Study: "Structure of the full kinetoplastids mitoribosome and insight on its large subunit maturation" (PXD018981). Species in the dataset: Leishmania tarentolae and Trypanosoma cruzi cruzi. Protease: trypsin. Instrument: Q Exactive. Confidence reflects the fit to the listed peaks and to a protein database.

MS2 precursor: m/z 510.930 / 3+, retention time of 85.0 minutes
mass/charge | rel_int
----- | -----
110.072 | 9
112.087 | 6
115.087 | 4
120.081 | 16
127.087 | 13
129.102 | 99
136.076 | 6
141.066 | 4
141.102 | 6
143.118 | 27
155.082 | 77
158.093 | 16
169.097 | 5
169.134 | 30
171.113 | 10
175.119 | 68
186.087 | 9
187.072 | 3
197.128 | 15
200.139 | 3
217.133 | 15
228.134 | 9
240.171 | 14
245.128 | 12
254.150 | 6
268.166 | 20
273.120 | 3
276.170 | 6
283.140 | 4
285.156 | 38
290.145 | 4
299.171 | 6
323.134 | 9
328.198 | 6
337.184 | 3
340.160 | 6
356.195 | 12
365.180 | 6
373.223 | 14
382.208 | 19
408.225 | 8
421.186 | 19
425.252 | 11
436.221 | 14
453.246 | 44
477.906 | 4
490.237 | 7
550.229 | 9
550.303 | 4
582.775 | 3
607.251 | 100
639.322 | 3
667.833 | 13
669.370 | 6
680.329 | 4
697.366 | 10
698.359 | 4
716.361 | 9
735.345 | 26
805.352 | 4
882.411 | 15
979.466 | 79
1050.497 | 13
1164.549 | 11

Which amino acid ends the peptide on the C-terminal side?
Arginine (R).

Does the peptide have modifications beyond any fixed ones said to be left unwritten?
No, there is none to report.

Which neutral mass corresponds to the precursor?
1529.768 Da, obtained as 3 × (m/z − 1.00728).

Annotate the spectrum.
175.119 = y(1), 290.145 = y(2), 421.186 = y(3), 550.229 = y(4), 607.251 = y(5), 735.345 = y(6), 882.411 = y(7), 979.466 = y(8), 490.237 = y(8) 2+, 1050.497 = y(9), 1164.549 = y(10), 582.775 = y(10) 2+, 639.322 = y(11) 2+, 667.833 = y(12) 2+, 716.361 = y(13) 2+, 477.906 = y(13) 3+, 197.128 = b(2), 254.150 = b(3), 158.093 = y(1)-NH3, 273.120 = y(2)-NH3, 169.134 = a(2), 127.087 = internal PG-CO, 141.102 = internal AP-CO, 143.118 = internal GI-CO, 155.082 = internal PG, 169.097 = internal AP, 171.113 = internal GI, 186.087 = internal NA, 187.072 = internal GE, 200.139 = internal IN-CO, 217.133 = internal PF-CO, 228.134 = internal IN, 245.128 = internal PF, 268.166 = internal PGI, 276.170 = internal FK, 283.140 = internal NAP, 285.156 = internal GIN, 299.171 = internal INA, 356.195 = internal GINA, 373.223 = internal PFK, 382.208 = internal PGIN, 453.246 = internal PGINA, 112.087 = R-NH3 immonium, 120.081 = F immonium

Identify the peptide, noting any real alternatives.
1) VPGINAPFKGEMDR (prob. 99%)